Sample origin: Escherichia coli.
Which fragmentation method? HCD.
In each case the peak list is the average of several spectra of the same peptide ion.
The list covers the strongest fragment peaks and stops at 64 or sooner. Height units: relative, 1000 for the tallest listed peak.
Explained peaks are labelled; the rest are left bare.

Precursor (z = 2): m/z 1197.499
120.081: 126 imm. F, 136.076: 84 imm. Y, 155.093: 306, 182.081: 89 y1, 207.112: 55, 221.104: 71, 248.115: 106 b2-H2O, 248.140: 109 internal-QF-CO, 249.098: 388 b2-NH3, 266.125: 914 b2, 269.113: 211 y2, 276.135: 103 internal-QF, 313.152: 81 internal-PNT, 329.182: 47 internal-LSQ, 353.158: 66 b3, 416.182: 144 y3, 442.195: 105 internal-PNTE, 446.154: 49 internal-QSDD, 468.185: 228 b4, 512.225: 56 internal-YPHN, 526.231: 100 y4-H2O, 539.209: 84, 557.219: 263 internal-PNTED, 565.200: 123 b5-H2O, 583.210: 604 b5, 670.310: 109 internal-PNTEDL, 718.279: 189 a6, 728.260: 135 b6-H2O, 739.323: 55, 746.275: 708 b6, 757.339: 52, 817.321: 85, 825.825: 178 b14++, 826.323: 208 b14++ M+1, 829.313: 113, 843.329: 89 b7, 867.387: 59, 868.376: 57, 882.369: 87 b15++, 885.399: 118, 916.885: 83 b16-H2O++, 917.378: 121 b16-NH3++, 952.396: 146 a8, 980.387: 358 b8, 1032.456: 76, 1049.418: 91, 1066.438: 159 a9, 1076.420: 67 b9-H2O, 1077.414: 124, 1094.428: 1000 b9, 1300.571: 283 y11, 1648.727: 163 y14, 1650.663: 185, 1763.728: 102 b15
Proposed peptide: HQSDDYPHNPNTEDLSQFSY (99%)
Protein match: Uncharacterized sulfatase YdeN (ydeN, P77318); Position in protein: 464-483; Taxon: Escherichia coli; Residues whose order the peaks leave open: H1-Q2, P10-D14, S16-Q17